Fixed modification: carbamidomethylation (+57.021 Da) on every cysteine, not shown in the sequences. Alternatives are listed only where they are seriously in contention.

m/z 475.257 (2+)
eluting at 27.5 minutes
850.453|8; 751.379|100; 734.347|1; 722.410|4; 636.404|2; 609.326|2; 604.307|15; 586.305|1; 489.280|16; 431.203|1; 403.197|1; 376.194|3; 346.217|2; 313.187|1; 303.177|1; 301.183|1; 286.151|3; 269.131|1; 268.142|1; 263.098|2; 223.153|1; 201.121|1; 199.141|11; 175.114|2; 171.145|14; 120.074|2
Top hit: VVFDSVQR
Assignment confidence: secure
Modified residues: none; Molecular formula: C42H68N12O13; Calculated monoisotopic mass: 948.5029 Da; Matched intensity: 89%; Backbone bonds with an ion: 6 of 7; Measured neutral mass: 948.499 Da; Order taken from the database: S5-V6
Ions assigned: a2+ 171.145, y1+ 175.114, b2+ 199.141, y2-NH3+ 286.151, y2+ 303.177, b3+ 346.217, y6++ 376.194, y4+ 489.280, y5-H2O+ 586.305, y5+ 604.307, y6-NH3+ 734.347, y6+ 751.379, y7+ 850.453

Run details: The digestion used trypsin.